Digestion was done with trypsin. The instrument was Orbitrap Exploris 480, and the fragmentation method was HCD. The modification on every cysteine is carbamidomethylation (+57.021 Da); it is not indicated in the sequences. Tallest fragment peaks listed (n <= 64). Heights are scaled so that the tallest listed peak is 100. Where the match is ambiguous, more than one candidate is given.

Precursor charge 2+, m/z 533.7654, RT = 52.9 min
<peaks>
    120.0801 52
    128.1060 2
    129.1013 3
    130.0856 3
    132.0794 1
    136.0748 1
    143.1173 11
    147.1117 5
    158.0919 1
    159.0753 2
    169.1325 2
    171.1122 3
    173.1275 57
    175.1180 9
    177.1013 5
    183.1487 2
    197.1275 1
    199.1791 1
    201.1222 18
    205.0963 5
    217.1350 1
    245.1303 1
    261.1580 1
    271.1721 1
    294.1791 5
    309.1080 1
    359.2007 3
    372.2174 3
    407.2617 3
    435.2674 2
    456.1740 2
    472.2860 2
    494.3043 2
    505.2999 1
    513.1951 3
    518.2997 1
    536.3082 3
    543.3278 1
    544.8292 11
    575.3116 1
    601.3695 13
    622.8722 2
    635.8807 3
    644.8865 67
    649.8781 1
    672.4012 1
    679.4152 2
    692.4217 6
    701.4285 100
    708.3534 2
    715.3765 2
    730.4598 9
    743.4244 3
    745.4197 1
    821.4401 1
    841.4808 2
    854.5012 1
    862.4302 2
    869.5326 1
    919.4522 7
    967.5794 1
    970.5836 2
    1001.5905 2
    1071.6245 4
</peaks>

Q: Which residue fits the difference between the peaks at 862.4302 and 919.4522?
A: The residue mass of glycine (G) is 57.0215, which matches the gap of 57.0220.

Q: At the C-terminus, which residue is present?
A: It is lysine (K).

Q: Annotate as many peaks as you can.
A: 147.1117 = y1; 294.1791 = y2; 407.2617 = y3; 536.3082 = y4; 862.4302 = y6; 919.4522 = y7; 205.0963 = b2; 129.1013 = y1-H2O; 130.0856 = y1-NH3; 518.2997 = y4-H2O; 177.1013 = a2; 120.0801 = imm F; 136.0748 = imm Y

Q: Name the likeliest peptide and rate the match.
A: FGYYEIFK
ID confidence: 0.99

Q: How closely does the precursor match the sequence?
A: Theoretical m/z 533.7658; mass error -0.8 ppm.

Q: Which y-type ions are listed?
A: y1, y2, y3, y4, y6 and y7.

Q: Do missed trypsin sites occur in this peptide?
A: There are none.